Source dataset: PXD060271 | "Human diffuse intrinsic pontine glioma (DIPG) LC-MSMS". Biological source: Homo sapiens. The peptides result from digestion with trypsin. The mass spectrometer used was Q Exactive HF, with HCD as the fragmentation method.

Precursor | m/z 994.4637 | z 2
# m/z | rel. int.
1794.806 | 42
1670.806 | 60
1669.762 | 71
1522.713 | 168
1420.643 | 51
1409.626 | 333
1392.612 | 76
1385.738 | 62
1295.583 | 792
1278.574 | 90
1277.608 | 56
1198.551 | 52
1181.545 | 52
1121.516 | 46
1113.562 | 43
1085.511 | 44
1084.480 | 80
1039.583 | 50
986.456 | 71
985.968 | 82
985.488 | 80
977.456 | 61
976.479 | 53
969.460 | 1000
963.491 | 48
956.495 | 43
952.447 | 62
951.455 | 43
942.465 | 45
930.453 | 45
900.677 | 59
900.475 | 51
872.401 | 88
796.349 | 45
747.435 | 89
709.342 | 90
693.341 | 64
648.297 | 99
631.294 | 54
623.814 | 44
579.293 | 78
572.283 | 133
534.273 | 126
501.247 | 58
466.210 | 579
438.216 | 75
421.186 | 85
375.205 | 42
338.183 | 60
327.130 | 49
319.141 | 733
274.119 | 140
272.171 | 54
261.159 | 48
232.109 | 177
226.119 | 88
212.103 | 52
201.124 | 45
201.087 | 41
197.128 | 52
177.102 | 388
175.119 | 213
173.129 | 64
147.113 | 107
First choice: [Carbamidomethyl]-FNFLNPNDPYHAYYR, moderate, 75%
Observed mass: 1986.913 Da
What each peak is:
y1	175.119
a1	177.102
int NP	212.103
int FL	261.159
b2	319.141
int PND	327.130
y2	338.183
int NFL	375.205
a3	438.216
b3	466.210
y3	501.247
y4	572.283
b4	579.293
y10 2+	648.297
b5	693.341
y5	709.342
y6	872.401
y7	969.460
y8	1084.480
y10	1295.583
y11-NH3	1392.612
y11	1409.626
y12	1522.713
y13	1669.762